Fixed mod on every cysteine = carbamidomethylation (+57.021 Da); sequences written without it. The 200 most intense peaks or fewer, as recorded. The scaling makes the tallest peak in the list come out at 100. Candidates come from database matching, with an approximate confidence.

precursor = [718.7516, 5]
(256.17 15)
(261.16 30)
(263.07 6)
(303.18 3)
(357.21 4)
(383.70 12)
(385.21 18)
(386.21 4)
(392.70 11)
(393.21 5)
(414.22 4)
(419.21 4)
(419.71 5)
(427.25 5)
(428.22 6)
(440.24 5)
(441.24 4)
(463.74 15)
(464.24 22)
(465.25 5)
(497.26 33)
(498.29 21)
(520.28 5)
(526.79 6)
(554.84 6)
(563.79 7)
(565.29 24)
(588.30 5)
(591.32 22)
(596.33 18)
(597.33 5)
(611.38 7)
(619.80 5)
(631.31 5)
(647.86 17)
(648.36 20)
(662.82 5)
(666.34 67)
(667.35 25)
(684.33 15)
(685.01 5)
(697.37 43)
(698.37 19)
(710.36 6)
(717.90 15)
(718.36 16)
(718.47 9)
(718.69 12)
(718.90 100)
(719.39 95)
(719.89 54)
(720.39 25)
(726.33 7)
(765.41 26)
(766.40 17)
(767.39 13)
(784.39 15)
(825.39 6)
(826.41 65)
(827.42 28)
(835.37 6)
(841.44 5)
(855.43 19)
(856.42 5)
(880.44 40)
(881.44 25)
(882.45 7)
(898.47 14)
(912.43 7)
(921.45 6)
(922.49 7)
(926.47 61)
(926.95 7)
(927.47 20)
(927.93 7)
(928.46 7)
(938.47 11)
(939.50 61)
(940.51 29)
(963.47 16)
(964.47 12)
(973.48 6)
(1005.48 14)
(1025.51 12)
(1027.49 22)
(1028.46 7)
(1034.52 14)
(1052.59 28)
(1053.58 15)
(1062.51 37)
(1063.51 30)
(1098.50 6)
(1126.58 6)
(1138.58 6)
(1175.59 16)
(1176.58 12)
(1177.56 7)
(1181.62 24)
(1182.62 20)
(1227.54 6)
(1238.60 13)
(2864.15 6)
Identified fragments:
- int(AAL), 256.17
- b7-18^2, 383.70
- b7^2, 392.70
- b8-18^2, 419.21
- b8-17^2, 419.71
- b8^2, 428.22
- b9^2, 463.74
- y4, 464.24
- y4 13C, 465.25
- b10^2, 520.28
- b11^2, 563.79
- y5, 565.29
- y6, 666.34
- y6 13C, 667.35
- b6, 697.37
- b6 13C, 698.37
- y14-18^2, 726.33
- y7, 765.41
- b7, 784.39
- b8, 855.43
- y8, 880.44
- y8 13C, 881.44
- y8 13C2, 882.45
- y26^3, 912.43
- b9, 926.47
- b9 13C, 927.47
- y9-64, 963.47
- y9-64 13C, 964.47
- y10, 1098.50
- b11, 1126.58
- y11, 1227.54
Potential peptides:
- TERPVNSAALSPNYDHVVLGGGQEAM[Oxidation]DVTTTSTR, 90%
PTMs: oxidation on M26; Theoretical neutral mass: 3588.7115 Da; Backbone bonds with an ion: 13 of 33; Organism: Homo sapiens; Neutral mass: 3588.722 Da; Order taken from the database: T1-N6, P12-Q23, A25-M26, T31-R34

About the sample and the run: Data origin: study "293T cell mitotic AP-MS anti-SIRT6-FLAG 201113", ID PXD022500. Organism of origin: Homo sapiens. Sample details: strain: HEK293T; material: cells; treatment: paclitaxel (mitotic arrest); time: mitosis; medium: DMEM with 10% fetal bovine serum; extract: anti-FLAG immunoprecipitation, in-gel digest. Proteins were digested with trypsin. Run on Q Exactive HF, fragmented with HCD.